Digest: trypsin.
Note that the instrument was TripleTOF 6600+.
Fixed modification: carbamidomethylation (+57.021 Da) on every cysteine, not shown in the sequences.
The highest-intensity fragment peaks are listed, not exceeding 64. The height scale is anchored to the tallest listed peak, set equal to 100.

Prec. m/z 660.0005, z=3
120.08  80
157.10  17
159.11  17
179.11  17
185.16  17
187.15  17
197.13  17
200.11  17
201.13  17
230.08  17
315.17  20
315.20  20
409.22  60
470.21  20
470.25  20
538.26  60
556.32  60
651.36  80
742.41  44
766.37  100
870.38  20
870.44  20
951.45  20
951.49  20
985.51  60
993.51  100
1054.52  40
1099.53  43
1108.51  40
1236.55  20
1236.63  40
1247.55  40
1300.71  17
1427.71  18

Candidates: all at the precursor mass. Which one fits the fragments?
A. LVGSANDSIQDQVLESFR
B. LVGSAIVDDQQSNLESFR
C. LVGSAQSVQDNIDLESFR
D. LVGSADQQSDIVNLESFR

LVGSAQSVQDNIDLESFR (C). b and y ions matched in the spectrum: 5 for A, 4 for B, 10 for C and 3 for D.

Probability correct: 99%
Marked peaks: 766.37 = y6; 993.51 = y8; 651.36 = y5; 120.08 = imm. F; 409.22 = y3; 538.26 = y4; 556.32 = b6; 985.51 = b10; 742.41 = b8; 1099.53 = b11; 1108.51 = y9; 315.17 = internal QSV; 157.10 = internal VG; 185.16 = a2; 230.08 = internal DN